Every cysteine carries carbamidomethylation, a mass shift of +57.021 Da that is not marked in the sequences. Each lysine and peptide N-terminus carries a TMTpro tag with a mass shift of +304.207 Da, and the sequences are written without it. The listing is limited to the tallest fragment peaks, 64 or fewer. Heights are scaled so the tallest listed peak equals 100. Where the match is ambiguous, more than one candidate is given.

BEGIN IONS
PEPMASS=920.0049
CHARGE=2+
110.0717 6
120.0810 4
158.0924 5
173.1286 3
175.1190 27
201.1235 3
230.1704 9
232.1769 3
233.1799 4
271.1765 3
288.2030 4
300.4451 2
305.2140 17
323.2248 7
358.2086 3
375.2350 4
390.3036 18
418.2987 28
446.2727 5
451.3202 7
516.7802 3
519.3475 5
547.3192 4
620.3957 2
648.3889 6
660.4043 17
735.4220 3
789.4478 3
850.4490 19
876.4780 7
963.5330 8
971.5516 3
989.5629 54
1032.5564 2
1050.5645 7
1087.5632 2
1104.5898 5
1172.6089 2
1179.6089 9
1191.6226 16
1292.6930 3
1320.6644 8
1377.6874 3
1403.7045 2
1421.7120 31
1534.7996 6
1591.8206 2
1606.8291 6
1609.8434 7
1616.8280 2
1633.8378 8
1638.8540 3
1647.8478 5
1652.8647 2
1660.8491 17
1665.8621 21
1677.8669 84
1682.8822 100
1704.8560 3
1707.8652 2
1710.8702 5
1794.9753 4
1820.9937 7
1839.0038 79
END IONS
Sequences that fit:
1) ITESDLSQ[Deamidated]LTASIR 0.99
Modified residues: deamidation on Q8
Formula: C72[13C]7H136N18[15N]2O29
Share of listed intensity explained: 55%
Protein: Filamin-C (FLNC, Q14315)
Protein's organism: Homo sapiens
Measured neutral mass: 1837.995 Da
Residues whose order the peaks leave open: none
Peak identities: 158.0924 y1-NH3; 173.1286 internal LS-CO; 175.1190 y1; 201.1235 internal LS; 271.1765 y2-NH3; 288.2030 y2; 305.2140 whole tag; 358.2086 y3-NH3; 375.2350 y3; 390.3036 a1; 418.2987 b1; 446.2727 y4; 519.3475 b2; 547.3192 y5; 620.3957 a3; 648.3889 b3; 660.4043 y6; 735.4220 b4; 789.4478 y7; 850.4490 b5; 876.4780 y8; 963.5330 b6; 971.5516 y9-H2O; 989.5629 y9; 1032.5564 b7-H2O; 1050.5645 b7; 1087.5632 y10-NH3; 1104.5898 y10; 1179.6089 b8; 1191.6226 y11; 1292.6930 b9; 1320.6644 y12; 1403.7045 y13-H2O; 1421.7120 y13; 1839.0038 precursor

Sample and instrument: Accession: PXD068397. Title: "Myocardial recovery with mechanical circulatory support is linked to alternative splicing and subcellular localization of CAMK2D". The sample derives from Homo sapiens. Enzyme: trypsin. What were the spectra measured on? Q Exactive HF-X. Note that fragments of known charge are reported as if singly charged.